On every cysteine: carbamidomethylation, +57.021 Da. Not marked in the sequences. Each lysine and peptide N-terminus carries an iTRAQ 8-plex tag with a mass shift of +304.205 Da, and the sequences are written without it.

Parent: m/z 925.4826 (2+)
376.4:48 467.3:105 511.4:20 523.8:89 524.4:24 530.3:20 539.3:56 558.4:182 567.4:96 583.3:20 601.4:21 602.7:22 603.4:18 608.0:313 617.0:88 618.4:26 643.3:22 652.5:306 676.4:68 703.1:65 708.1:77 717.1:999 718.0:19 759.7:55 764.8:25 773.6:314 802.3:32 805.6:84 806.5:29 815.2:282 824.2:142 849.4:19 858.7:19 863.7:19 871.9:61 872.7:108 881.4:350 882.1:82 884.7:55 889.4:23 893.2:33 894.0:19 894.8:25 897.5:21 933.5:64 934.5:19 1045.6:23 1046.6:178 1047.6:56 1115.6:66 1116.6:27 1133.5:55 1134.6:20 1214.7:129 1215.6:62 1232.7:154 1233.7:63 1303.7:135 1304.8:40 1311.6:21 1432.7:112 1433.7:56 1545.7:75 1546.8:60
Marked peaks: 376.4 b1+; 511.4 a2+; 530.3 y5-NH3+; 539.3 b2+; 558.4 b7-H2O++; 567.4 b7++; 601.4 y6-NH3+; 608.0 b8-H2O++; 617.0 b8++; 618.4 y6+; 652.5 b9++; 676.4 b3+; 717.1 b10++ or y7+; 773.6 b11++; 805.6 b4+; 806.5 b4+ 13C; 824.2 b12++; 881.4 b13++; 933.5 b5+; 934.5 b5+ 13C; 1045.6 y10+; 1046.6 b6+; 1047.6 b6+ 13C; 1115.6 b7-H2O+; 1133.5 b7+; 1134.6 b7+ 13C; 1214.7 b8-H2O+; 1232.7 b8+; 1233.7 b8+ 13C; 1303.7 b9+; 1304.8 b9+ 13C; 1311.6 y12+; 1432.7 b10+; 1433.7 b10+ 13C; 1545.7 b11+; 1546.8 b11+ 13C
Sequence: AYHEQLSVAEITNA, probability 99%
Modifications: only the fixed ones | Formula: C74[13C]7H128N21[15N]O27 | Precursor error: -1.0 ppm | Backbone bonds with an ion: 13 of 13 | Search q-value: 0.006 | Precursor neutral mass: 1848.951 Da | Residues whose order the peaks leave open: none

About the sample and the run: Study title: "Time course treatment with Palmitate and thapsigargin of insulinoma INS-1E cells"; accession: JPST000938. Organism(s): Rattus rattus. Recorded for this sample: material: INS-1E insulinoma cells; strain: INS-1E. Protease for the digest: trypsin. Instrument: LTQ Orbitrap Velos, CID. Fragments were measured at unit resolution, so match them within 0.5 m/z.